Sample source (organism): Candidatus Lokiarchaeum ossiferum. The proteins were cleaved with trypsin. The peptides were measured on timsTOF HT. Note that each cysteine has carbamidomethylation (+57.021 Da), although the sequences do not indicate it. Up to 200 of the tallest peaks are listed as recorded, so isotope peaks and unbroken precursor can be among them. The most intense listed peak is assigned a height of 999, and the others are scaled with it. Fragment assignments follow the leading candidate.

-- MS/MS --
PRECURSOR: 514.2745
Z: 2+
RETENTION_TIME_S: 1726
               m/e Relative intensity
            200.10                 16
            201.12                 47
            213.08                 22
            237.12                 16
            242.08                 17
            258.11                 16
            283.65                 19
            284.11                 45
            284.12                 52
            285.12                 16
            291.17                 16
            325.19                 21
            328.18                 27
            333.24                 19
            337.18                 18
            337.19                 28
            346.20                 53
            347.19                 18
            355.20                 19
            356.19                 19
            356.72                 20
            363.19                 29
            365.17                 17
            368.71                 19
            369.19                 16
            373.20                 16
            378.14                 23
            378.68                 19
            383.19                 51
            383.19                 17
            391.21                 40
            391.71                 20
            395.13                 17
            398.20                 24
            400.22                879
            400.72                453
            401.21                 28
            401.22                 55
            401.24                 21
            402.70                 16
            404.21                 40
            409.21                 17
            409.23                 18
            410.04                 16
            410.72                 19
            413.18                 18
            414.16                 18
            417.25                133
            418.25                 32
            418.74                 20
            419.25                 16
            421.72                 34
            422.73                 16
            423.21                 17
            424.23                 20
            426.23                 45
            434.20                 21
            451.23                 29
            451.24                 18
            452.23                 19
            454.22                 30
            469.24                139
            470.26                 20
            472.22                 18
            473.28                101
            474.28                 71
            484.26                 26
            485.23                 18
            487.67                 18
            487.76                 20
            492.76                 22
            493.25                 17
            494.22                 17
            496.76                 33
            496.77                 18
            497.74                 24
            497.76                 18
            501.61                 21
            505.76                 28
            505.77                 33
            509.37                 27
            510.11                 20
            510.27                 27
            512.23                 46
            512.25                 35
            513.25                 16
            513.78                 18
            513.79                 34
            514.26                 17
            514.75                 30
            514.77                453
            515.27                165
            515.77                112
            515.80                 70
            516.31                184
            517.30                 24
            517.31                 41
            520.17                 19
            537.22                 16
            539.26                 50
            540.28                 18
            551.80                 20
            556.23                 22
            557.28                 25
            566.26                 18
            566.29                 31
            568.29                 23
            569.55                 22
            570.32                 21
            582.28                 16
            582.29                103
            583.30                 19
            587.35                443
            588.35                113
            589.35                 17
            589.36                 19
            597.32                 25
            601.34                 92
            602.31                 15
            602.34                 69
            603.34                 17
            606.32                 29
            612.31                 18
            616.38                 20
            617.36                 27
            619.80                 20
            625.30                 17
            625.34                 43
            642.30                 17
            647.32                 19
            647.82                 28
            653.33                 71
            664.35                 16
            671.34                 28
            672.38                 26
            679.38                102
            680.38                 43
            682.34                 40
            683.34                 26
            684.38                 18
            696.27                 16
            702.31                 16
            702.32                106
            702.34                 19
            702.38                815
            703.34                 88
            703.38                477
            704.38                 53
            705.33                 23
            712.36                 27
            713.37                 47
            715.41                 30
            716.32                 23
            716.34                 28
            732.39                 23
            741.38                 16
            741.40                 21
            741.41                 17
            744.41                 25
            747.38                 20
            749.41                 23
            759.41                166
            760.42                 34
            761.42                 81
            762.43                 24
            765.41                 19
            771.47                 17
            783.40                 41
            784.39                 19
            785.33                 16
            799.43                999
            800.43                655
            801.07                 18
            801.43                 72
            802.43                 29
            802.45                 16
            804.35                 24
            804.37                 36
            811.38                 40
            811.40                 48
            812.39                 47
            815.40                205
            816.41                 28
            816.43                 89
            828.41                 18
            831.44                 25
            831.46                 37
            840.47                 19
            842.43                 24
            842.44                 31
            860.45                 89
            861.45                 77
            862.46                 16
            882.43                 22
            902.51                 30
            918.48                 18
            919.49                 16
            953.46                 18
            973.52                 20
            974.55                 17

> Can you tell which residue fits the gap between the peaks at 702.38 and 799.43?
The match is proline (P): gap 97.05, residue mass 97.05.

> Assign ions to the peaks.
346.20	y3
417.25	y4
516.31	y5
587.35	y6
702.38	y7
799.43	y8
400.22	y8++
512.23	b5
682.34	b7
570.32	y6-NH3
391.21	y8-H2O++
494.22	b5-H2O
201.12	a2
505.76	p-NH3++
200.10	AQ internal
383.19	PDAV internal
582.29	PDAVAQ internal
391.71	y8-H2O++ M+1
400.72	y8++ M+1
401.22	y8++ M+2
418.25	y4 M+1
583.30	PDAVAQ internal M+1
683.34	b7 M+1
703.38	y7 M+1
704.38	y7 M+2
800.43	y8 M+1
801.43	y8 M+2

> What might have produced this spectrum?
DIPDAVAQAK (0.99)

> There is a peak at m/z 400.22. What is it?
m/z 400.22, ion y8++, the last 8 residues (PDAVAQAK), charge 2+.

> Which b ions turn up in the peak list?
b5 and b7.